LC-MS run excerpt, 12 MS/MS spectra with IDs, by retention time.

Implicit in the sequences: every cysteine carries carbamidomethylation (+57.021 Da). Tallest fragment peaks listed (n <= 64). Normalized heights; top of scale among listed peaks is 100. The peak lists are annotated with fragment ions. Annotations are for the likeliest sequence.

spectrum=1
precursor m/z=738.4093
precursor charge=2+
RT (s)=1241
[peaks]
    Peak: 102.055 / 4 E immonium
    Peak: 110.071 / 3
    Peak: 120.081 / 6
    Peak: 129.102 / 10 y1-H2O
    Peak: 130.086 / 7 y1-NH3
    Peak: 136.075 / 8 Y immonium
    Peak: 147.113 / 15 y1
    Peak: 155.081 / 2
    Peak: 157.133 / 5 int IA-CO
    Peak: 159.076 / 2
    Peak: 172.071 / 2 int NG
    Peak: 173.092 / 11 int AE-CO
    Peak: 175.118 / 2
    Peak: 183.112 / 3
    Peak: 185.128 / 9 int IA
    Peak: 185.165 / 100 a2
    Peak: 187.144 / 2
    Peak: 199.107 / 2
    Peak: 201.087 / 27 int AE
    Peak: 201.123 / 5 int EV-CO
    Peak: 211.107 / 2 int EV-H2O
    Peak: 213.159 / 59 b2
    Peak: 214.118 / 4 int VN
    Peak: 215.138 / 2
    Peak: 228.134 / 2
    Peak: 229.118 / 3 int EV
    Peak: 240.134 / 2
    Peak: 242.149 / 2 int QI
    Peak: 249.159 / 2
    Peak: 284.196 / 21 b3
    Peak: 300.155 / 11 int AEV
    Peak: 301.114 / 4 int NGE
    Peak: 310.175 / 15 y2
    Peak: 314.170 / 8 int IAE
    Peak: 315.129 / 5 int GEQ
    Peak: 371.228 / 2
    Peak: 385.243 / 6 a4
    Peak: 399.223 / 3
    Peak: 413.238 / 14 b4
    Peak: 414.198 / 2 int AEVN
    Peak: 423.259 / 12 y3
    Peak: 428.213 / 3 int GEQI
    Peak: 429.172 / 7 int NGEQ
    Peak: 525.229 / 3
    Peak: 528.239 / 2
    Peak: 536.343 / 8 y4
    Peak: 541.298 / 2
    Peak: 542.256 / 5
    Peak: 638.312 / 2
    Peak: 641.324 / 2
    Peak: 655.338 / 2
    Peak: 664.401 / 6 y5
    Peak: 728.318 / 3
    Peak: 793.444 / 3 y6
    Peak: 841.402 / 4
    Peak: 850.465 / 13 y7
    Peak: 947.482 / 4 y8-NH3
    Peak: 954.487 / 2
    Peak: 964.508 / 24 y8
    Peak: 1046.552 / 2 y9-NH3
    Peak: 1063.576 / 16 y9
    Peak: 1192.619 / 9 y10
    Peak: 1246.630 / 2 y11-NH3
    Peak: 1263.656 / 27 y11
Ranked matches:
1) VIAEVNGEQILYK: secure

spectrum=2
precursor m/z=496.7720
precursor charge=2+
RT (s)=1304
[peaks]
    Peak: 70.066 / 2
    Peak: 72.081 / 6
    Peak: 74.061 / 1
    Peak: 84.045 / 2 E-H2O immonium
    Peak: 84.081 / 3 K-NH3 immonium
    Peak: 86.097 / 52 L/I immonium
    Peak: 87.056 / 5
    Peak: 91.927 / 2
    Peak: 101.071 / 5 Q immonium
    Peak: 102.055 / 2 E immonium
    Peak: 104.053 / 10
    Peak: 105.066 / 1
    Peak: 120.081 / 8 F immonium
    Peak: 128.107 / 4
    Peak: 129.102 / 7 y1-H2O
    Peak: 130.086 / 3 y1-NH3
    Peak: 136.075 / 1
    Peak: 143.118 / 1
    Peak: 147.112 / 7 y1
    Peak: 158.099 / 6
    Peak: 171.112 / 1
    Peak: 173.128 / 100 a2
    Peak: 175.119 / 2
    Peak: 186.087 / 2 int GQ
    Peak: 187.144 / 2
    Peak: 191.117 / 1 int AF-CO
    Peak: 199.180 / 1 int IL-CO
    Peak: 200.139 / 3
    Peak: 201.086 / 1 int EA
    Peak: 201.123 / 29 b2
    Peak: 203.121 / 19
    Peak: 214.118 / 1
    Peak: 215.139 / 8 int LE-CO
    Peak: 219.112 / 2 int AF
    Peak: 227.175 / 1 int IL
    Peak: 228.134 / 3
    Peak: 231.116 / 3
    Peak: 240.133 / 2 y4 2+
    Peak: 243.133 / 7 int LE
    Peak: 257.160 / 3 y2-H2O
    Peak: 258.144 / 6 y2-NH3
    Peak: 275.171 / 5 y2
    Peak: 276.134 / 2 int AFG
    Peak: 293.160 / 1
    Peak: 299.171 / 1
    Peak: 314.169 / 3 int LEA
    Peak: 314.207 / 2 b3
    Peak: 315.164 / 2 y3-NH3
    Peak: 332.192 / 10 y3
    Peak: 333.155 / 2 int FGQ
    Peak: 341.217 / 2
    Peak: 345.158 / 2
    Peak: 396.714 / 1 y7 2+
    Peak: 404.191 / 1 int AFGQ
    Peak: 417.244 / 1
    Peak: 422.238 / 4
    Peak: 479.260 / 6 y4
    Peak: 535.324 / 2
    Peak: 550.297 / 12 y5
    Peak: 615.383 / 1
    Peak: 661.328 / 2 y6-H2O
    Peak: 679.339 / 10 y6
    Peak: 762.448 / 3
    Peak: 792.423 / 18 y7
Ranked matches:
1) SILEAFGQK: secure

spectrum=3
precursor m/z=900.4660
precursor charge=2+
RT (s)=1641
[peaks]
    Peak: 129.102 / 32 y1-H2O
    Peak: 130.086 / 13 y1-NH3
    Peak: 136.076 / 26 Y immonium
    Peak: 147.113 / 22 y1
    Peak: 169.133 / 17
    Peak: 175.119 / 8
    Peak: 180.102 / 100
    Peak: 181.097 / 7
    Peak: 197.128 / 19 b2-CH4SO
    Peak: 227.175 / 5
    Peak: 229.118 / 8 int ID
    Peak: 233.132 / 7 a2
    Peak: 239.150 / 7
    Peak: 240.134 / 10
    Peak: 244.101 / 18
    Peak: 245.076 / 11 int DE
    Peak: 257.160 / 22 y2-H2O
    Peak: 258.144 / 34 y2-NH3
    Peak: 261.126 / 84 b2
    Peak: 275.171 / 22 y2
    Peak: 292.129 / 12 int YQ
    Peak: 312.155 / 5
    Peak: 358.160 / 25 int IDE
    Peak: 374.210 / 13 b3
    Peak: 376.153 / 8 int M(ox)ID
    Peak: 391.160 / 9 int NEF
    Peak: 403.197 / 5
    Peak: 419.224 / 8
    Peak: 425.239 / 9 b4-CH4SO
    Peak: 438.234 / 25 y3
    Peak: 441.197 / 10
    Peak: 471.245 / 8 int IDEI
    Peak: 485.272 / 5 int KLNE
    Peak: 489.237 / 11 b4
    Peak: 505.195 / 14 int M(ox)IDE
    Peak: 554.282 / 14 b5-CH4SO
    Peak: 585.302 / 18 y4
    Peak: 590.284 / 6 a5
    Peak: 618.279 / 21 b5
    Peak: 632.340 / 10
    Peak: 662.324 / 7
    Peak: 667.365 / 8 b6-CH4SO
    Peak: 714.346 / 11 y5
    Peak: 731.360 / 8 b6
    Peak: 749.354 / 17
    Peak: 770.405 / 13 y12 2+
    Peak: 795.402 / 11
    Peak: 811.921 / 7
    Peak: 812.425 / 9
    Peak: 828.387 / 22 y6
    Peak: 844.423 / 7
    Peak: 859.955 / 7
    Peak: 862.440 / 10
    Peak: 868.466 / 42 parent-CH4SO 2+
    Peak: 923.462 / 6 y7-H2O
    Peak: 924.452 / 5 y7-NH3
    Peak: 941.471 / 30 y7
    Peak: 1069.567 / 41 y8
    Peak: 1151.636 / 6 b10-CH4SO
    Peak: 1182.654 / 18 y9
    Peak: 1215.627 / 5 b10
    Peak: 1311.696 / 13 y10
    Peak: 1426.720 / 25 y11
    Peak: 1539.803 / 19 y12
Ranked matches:
1) LM(ox)IDEIKLNEFYQK: secure

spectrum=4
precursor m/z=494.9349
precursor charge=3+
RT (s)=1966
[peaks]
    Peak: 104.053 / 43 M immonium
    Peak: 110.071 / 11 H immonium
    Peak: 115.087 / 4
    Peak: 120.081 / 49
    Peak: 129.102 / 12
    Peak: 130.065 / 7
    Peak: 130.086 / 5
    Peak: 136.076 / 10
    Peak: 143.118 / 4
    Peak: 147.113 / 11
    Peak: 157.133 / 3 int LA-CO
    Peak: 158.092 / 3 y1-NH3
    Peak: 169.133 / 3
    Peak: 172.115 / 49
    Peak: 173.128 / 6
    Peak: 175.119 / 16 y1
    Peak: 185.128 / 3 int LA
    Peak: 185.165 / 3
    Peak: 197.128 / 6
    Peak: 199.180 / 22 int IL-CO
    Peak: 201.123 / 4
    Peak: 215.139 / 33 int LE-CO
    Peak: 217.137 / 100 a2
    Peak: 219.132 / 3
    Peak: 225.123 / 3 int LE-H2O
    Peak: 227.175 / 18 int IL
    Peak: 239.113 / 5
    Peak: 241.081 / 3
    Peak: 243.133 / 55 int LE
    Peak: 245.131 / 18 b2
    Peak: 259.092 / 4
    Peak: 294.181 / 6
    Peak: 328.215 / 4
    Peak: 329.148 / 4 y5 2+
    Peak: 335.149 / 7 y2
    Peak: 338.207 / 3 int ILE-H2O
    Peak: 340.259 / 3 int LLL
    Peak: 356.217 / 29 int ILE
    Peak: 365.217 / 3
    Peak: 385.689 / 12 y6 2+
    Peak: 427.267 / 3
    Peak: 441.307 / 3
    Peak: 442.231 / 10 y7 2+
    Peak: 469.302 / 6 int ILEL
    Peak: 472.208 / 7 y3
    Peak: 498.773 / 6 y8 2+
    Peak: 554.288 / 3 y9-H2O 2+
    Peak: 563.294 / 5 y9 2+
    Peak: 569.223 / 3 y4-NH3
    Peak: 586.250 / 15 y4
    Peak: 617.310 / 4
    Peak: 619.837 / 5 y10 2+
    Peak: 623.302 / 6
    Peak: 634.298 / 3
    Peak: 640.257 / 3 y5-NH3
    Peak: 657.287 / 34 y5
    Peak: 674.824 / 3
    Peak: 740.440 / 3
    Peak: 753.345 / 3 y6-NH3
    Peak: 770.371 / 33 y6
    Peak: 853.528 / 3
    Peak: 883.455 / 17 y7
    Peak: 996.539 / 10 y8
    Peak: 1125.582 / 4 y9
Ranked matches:
1) MILELLLANHCR: secure

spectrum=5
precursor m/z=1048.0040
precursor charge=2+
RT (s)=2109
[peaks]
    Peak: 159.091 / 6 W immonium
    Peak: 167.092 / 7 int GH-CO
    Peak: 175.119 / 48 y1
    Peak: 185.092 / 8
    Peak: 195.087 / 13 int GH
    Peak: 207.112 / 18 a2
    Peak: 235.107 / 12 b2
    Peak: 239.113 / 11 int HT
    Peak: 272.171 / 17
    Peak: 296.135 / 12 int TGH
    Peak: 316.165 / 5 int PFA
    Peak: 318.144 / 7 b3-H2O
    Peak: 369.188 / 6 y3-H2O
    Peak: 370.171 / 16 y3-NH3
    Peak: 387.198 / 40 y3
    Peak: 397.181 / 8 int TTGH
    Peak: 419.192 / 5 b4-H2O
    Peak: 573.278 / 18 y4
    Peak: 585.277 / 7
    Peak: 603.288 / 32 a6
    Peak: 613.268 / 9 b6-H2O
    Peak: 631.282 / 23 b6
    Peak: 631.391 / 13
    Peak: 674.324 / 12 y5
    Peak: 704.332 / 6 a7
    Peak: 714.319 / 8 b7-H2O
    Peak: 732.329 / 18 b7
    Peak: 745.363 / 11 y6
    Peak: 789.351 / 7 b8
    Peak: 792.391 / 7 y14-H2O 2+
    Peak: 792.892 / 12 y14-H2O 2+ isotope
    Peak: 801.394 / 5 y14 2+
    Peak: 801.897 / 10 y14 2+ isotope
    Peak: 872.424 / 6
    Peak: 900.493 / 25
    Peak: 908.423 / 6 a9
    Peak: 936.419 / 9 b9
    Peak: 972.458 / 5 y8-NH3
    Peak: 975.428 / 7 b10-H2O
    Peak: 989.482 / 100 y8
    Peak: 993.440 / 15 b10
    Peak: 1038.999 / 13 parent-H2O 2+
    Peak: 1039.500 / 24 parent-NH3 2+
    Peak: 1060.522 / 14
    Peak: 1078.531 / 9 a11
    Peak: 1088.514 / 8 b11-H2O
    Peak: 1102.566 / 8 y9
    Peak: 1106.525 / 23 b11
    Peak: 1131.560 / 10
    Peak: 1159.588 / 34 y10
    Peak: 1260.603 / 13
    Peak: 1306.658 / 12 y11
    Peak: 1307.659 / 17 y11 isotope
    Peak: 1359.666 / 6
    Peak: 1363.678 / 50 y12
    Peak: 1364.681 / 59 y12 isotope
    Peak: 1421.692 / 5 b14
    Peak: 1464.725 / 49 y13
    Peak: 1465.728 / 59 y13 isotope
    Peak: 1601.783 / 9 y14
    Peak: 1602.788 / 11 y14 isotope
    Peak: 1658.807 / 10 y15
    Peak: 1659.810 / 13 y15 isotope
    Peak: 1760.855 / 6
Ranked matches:
1) SFTTGHTGFGIPFATWPDR: secure

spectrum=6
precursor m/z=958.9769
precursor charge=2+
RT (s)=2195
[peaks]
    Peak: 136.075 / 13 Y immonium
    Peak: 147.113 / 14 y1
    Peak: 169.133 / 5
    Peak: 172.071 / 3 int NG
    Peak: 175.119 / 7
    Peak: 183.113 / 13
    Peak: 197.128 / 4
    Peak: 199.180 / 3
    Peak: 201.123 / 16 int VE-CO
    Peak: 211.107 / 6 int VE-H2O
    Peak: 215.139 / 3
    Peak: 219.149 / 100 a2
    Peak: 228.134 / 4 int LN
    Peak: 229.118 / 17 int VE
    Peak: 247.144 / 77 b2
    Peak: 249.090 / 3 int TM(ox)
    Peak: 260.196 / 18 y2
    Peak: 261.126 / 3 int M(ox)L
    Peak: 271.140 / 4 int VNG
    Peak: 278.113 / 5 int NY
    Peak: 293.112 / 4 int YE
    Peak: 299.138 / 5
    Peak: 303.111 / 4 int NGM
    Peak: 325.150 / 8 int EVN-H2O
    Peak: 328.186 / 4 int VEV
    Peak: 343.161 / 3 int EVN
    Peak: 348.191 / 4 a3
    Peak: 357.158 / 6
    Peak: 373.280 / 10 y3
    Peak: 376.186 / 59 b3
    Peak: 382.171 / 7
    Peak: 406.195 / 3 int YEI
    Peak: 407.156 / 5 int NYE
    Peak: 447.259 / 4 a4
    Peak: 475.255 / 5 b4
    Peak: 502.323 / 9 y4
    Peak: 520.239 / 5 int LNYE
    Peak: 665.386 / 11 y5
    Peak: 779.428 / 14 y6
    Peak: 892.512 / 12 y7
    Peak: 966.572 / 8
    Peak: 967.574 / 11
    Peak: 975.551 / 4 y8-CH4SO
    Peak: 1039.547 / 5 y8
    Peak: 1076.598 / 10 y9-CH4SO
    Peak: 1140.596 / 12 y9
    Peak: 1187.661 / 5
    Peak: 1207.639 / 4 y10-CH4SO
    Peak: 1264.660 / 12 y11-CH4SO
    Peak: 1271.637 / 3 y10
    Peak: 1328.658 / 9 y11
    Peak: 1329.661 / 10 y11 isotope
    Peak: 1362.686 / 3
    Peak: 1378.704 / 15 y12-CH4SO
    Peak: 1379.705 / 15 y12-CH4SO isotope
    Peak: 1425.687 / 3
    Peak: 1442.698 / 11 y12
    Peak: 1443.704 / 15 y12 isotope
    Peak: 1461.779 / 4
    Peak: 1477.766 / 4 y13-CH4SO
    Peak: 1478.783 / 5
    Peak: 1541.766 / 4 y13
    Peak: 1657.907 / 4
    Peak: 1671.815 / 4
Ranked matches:
1) FVEVNGMTM(ox)LNYEILK: secure

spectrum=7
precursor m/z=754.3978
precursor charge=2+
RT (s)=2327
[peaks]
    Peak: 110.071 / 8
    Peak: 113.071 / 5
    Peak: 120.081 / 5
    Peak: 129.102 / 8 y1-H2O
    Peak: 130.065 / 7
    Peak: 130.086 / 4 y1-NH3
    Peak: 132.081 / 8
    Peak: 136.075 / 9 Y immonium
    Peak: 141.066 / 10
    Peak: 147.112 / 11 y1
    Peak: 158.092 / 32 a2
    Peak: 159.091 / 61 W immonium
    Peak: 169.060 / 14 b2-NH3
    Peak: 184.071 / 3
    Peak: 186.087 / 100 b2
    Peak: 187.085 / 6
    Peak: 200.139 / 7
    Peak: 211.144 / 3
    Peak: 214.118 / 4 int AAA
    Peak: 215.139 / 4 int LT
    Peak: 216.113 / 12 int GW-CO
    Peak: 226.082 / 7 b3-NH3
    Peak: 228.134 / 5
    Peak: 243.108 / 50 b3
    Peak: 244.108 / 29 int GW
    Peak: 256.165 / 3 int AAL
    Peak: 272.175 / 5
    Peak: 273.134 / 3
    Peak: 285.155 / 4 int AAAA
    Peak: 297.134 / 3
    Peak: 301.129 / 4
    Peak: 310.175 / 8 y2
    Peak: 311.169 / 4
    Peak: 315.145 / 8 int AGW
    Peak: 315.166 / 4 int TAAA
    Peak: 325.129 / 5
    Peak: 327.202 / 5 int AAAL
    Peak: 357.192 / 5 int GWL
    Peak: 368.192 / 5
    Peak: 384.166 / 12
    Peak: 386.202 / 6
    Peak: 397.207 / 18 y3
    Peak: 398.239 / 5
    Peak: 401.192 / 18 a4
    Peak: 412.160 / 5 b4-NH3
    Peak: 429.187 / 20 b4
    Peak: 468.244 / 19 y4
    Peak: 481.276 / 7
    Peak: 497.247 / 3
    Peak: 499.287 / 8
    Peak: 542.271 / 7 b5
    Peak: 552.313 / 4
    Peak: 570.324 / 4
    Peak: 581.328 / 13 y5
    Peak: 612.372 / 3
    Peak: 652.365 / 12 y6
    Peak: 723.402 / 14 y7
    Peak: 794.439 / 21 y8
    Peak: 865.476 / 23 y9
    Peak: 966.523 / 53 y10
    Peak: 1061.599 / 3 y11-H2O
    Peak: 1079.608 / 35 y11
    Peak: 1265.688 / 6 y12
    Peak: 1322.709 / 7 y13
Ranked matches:
1) NAGWLTAAAALASYK: secure

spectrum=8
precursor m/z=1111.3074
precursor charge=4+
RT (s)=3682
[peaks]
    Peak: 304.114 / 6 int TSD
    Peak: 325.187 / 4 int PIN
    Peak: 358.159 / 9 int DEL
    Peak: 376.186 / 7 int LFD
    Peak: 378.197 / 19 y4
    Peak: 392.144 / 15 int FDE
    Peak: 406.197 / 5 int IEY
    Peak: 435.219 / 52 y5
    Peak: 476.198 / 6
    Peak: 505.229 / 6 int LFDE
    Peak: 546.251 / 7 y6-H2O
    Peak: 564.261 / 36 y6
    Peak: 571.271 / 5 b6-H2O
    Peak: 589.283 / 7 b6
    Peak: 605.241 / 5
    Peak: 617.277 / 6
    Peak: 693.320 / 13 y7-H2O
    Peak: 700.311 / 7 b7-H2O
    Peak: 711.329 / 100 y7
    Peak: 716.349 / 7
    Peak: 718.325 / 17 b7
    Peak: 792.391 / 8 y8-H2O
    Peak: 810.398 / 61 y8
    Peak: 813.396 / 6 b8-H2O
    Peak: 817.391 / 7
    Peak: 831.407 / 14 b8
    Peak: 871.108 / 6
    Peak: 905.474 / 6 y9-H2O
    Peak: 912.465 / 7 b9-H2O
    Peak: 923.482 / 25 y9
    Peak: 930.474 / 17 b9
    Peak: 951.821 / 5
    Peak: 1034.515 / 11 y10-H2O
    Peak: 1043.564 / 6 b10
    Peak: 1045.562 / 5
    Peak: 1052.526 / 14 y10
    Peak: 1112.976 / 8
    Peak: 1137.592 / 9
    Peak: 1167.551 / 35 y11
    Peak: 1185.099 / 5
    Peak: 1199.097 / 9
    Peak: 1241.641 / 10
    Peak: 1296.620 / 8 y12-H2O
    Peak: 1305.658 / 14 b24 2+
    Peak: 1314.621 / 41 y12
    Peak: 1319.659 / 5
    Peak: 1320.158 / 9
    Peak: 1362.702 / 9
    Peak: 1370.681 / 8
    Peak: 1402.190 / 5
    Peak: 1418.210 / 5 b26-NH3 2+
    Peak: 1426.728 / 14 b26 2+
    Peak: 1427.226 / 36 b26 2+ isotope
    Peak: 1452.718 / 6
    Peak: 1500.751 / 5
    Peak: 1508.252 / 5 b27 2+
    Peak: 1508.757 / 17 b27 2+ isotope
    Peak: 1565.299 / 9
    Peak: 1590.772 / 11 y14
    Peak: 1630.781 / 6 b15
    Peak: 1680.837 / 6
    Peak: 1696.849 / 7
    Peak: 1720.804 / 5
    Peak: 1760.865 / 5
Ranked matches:
1) ITSDTAELVIDNKDDKPINVEGIEIEYLFDELVFEGSGSK: probable

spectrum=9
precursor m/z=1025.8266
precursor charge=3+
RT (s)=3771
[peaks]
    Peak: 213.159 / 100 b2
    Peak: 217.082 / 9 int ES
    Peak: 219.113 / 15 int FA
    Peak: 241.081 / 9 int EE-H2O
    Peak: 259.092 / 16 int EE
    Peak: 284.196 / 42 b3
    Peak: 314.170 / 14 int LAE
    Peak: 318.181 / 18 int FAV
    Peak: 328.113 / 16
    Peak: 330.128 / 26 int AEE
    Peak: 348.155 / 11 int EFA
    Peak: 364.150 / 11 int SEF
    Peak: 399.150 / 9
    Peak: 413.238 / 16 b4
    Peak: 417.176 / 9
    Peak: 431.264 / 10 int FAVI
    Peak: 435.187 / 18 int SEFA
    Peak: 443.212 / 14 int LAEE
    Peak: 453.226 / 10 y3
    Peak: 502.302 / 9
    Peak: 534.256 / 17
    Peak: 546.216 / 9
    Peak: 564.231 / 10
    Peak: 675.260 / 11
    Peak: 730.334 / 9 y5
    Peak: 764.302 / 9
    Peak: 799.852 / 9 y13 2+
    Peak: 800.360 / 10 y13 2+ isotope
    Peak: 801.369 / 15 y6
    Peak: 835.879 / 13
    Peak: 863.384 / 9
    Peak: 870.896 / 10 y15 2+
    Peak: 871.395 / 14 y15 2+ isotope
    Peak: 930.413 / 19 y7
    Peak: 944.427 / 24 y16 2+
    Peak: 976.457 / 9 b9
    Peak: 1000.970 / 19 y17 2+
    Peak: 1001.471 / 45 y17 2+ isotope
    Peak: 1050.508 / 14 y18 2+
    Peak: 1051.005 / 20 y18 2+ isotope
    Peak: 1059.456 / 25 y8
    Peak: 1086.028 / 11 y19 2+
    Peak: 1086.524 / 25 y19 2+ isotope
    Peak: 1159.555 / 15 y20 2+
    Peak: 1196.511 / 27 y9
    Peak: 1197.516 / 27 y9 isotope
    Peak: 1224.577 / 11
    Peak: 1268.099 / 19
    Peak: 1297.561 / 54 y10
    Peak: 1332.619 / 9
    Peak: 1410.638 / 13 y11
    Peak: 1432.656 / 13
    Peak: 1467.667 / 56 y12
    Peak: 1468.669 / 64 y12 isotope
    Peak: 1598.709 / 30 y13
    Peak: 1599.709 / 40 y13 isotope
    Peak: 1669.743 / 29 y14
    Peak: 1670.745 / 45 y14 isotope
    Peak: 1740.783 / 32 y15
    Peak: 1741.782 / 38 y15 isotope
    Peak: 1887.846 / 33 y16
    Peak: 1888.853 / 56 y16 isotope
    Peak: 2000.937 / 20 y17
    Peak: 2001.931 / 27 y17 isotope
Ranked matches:
1) VLAEESEFAVIFAAMGITHEEANYFMR: secure

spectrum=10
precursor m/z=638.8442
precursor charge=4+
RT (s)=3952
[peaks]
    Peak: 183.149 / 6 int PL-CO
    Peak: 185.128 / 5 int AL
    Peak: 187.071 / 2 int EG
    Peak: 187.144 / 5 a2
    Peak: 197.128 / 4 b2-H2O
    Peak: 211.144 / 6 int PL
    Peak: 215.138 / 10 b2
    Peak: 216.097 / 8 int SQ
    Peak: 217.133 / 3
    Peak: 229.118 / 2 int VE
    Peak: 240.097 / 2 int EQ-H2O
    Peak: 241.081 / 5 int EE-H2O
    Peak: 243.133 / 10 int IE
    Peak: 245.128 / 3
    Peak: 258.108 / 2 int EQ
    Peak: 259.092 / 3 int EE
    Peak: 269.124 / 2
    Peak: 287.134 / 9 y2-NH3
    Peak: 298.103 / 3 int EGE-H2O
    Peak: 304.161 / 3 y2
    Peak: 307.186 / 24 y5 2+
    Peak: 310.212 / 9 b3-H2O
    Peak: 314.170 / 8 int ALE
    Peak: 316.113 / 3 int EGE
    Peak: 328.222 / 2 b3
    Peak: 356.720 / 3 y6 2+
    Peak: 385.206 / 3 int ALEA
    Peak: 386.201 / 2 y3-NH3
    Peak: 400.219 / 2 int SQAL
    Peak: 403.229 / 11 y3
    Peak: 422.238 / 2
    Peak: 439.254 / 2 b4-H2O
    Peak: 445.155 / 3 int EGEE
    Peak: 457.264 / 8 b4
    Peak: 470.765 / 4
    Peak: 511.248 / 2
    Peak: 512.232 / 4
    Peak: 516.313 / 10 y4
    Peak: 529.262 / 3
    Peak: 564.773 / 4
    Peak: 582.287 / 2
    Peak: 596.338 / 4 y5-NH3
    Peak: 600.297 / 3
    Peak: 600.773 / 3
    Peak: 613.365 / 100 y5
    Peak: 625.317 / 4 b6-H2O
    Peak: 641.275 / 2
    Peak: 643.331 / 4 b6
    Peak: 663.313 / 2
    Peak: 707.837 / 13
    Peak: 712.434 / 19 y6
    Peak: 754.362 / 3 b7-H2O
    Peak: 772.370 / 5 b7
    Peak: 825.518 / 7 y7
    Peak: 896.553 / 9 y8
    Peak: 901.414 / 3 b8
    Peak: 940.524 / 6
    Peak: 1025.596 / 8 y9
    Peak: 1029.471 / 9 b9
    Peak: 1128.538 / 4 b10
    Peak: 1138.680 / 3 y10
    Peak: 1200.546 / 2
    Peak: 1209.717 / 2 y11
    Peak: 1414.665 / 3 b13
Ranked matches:
1) ITIEGEEEQVSQALEAIVPLVER: secure

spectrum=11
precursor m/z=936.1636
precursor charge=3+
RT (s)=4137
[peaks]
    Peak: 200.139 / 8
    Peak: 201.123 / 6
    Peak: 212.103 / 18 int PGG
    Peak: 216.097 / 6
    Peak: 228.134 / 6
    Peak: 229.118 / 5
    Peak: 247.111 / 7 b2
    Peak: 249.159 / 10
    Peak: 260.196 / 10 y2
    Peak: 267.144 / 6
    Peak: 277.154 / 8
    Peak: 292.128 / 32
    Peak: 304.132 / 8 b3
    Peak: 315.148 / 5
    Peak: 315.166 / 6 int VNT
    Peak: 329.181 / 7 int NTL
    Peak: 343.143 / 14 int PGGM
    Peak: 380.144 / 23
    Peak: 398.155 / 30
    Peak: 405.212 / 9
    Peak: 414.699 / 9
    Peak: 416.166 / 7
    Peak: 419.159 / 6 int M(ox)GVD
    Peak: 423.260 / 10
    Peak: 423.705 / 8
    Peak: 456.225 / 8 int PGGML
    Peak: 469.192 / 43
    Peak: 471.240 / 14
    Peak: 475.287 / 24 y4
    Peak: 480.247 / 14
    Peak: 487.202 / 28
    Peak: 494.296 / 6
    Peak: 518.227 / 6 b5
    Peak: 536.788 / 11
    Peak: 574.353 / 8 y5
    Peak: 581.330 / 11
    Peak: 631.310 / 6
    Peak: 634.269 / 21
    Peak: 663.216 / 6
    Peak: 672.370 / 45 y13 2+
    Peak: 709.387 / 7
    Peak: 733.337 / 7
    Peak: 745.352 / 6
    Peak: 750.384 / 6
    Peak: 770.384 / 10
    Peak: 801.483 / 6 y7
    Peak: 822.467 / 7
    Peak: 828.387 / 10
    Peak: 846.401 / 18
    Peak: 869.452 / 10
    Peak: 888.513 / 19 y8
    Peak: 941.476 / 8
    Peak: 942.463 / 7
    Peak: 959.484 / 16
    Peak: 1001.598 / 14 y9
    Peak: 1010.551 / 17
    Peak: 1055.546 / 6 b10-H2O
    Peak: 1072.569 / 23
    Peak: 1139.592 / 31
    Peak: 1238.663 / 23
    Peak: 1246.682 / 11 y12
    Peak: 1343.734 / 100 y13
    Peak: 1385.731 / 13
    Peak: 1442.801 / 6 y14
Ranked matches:
1) VM(ox)GVDVNTLKYQVPGGMLSNLVSQLK: probable

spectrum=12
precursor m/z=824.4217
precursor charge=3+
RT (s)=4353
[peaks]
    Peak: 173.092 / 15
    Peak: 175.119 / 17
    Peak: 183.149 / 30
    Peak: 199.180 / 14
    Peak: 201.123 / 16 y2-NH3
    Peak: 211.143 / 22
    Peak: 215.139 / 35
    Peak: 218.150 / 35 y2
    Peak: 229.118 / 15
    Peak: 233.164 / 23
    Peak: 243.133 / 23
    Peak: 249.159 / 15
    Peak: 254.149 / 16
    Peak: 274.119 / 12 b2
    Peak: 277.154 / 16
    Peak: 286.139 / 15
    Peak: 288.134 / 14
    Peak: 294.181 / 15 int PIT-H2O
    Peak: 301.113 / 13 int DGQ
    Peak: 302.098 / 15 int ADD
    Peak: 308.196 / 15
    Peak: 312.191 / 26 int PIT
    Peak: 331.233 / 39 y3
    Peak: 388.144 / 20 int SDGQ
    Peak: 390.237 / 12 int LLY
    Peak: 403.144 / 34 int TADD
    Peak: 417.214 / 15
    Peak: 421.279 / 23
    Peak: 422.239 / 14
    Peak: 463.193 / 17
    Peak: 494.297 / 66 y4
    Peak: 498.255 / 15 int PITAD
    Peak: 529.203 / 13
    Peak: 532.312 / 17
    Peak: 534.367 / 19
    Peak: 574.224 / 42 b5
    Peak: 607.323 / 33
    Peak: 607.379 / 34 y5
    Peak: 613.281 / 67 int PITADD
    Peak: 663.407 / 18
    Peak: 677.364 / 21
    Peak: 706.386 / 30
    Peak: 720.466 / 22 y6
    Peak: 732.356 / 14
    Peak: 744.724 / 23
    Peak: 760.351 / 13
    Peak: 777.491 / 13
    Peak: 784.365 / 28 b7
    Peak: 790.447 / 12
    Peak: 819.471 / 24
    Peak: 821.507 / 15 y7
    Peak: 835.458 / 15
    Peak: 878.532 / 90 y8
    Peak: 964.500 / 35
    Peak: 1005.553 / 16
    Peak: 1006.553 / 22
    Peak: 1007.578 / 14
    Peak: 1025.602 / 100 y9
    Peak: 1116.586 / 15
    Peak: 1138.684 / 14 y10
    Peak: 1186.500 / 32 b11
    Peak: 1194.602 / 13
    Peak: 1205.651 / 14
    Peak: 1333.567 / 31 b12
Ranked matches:
1) WSDGQPITADDFIFGTLLYLAK: secure

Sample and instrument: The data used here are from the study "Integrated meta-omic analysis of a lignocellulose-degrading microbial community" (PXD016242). Digestion protease: trypsin. Data were collected with HCD fragmentation on Q Exactive.